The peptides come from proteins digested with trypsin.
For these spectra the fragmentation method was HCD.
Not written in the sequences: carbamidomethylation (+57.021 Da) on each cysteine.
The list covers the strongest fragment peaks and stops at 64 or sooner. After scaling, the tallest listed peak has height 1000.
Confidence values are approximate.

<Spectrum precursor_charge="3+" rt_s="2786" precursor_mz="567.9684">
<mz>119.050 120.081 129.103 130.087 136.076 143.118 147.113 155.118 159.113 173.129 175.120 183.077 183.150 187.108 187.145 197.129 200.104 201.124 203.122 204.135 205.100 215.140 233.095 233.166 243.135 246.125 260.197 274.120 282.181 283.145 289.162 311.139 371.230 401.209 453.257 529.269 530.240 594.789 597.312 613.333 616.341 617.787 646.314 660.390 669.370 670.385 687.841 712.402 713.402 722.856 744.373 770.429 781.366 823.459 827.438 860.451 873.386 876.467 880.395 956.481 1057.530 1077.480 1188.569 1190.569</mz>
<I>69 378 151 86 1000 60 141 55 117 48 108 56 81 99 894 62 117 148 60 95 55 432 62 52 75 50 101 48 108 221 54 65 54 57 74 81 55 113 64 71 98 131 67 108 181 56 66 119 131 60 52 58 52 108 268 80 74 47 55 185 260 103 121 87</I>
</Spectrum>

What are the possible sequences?
TLLSVMTEGTPRPDGK [99%]

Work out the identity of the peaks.
y1-18 129.103 | y1-17 130.087 | y1 147.113 | y2-17 187.108 | a2 187.145 | b2-18 197.129 | y2 204.135 | b2 215.140 | y10^2 529.269 | y11^2 594.789 | y6 669.370 | y13^2 687.841 | y8 827.438 | y9 956.481 | y10 1057.530 | y11 1188.569
Apparently also in the isolation window: KLEAGNVYYSALEIK, charge 3, m/z 566.64; its peaks: y2 260.197 | b3 371.230 | b6 613.333 | y6 660.390 | b7 712.402 | y7 823.459